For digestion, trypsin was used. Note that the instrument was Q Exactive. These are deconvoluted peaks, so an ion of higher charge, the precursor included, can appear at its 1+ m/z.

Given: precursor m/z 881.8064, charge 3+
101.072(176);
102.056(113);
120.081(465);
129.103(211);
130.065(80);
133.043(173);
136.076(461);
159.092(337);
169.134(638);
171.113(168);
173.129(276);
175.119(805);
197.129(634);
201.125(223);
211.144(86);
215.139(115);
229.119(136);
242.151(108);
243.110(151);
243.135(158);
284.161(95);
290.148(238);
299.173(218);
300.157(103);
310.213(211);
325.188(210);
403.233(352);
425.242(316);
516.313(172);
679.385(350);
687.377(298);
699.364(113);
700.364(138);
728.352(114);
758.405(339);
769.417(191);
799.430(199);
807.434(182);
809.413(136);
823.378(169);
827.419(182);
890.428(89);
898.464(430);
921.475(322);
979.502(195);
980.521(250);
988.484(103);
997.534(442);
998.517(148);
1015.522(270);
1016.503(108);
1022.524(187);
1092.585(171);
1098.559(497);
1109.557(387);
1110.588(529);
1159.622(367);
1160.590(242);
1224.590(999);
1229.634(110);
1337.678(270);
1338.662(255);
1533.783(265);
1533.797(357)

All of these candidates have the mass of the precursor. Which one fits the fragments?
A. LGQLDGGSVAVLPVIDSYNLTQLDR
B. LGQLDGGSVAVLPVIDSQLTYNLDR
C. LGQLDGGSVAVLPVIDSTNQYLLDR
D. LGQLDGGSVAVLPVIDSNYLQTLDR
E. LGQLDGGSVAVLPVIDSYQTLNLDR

Candidate C. b and y ions matched in the spectrum: 14 for A, 14 for B, 18 for C, 14 for D and 14 for E.

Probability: 99%
Ions assigned: 175.119: y1 | 290.148: y2 | 403.233: y3 | 516.313: y4 | 679.385: y5 | 807.434: y6 | 921.475: y7 | 1022.524: y8 | 1109.557: y9 | 1224.590: y10 | 1337.678: y11 | 1533.797: y13 | 171.113: b2 | 299.173: b3 | 728.352: b8 | 827.419: b9 | 898.464: b10 | 997.534: b11 | 758.405: y13-H2O++ | 809.413: b9-H2O | 979.502: b11-H2O | 980.521: b11-NH3 | 1092.585: b12-H2O | 700.364: a8 | 799.430: a9 | 169.134: internal PV-CO | 197.129: internal PV | 201.125: internal LD-CO | 211.144: internal LP | 229.119: internal LD | 242.151: internal QL | 243.110: internal NQ | 310.213: internal VLP | 425.242: internal PVID | 101.072: imm. Q | 136.076: imm. Y